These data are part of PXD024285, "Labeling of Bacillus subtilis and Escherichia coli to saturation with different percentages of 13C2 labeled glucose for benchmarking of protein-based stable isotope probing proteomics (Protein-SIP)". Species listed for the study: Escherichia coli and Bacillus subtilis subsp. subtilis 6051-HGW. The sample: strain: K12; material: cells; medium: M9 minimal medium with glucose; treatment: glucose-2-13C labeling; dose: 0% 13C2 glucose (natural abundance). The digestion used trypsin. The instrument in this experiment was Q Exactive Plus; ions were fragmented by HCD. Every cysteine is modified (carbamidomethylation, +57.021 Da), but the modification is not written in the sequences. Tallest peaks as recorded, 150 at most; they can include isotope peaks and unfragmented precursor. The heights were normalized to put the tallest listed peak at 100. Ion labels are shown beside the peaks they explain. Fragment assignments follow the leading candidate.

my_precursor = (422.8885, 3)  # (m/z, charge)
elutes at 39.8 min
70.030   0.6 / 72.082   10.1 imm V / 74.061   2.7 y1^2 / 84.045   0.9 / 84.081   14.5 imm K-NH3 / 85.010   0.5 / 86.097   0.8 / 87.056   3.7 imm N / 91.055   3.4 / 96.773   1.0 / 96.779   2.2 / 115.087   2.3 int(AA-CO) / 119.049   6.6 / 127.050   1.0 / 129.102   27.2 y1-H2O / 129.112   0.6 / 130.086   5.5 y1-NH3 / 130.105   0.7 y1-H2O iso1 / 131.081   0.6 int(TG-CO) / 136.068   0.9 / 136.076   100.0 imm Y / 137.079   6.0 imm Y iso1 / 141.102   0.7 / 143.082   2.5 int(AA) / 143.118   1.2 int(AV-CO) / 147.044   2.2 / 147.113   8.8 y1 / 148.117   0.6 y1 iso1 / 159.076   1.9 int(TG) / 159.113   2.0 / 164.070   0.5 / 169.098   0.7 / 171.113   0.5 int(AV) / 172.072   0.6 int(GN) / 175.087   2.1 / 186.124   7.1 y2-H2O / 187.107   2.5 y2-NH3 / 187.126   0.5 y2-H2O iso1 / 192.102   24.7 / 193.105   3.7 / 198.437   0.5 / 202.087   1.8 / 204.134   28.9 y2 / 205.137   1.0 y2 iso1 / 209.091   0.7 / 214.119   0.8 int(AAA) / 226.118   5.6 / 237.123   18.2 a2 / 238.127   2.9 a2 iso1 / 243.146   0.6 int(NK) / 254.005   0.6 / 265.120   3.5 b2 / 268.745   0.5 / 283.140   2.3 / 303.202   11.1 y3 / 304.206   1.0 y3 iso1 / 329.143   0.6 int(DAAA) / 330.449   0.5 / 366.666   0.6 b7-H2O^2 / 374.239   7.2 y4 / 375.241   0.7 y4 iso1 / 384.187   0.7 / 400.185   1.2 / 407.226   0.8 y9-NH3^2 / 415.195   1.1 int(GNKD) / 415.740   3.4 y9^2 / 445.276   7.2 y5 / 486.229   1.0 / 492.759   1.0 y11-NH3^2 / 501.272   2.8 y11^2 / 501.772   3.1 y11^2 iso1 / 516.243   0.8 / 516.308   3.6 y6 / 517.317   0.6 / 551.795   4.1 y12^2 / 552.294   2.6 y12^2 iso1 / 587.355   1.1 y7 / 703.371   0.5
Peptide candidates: {"YTGNKDAAAAVGK picked at isotope +1": 0.90}
Modifications: none
Matched intensity: 81%
Backbone bonds with an ion: 10 of 12
Measured neutral mass: 1265.644 Da (M+1 peak)